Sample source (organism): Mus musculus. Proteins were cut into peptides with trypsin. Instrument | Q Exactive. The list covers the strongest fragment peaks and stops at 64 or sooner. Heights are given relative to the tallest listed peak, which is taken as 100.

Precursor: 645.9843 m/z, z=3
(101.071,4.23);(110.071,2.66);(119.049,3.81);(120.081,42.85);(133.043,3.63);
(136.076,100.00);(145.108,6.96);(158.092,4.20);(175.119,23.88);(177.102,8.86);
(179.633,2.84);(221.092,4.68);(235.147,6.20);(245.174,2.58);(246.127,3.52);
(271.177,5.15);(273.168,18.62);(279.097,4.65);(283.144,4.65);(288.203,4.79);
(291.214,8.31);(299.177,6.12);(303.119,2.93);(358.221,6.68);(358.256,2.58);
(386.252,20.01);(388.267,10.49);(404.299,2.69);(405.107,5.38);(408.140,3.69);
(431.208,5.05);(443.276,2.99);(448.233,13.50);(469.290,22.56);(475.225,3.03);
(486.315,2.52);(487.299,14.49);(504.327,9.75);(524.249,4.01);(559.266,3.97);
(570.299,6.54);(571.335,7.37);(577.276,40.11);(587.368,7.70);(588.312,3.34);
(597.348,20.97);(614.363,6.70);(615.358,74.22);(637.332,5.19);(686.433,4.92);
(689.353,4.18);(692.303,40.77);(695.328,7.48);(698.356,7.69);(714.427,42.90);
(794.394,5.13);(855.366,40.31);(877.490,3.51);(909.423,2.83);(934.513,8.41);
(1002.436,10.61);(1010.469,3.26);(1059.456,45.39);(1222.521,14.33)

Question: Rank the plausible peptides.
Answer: (itraq4)-QITQVYGFYDEC(cam)LR - 99%

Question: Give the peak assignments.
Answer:
101.071: immonium Q
120.081: immonium F
133.043: immonium C(cam)
136.076: immonium Y
145.108: intact tag
158.092: y1-17
175.119: y1
221.092: internal YG
245.174: a1
271.177: y2-17
273.168: b1
279.097: internal YD
288.203: y2
358.256: a2
386.252: b2
405.107: internal DEC(cam)
408.140: internal YDE
431.208: y3-17
448.233: y3
469.290: b3-18
487.299: b3
559.266: y4-18
577.276: y4
597.348: b4-18
615.358: b4
686.433: a5
692.303: y5
714.427: b5
855.366: y6
877.490: b6
934.513: b7
1002.436: y7
1059.456: y8
1222.521: y9

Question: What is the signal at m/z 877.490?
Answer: m/z 877.490 represents b6, namely the first 6 residues (QITQVY), charge 1+.

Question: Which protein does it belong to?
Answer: Serine/threonine-protein phosphatase 4 catalytic subunit (Ppp4c, P97470), residues 119 to 132; it is shared, with other genes numbering 2.

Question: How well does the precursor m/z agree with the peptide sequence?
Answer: The theoretical m/z is 645.9846, which gives an error of -0.4 ppm.